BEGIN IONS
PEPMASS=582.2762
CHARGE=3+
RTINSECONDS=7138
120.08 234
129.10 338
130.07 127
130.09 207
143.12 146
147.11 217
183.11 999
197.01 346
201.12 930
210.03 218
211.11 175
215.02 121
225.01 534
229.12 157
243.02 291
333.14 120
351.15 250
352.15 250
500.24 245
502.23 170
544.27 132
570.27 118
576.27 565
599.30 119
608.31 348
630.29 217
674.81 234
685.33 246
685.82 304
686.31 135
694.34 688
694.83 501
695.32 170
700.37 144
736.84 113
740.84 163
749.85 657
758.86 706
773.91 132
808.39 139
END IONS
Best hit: unknown

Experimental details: Proteins were cut into peptides with trypsin. Measured on Q Exactive.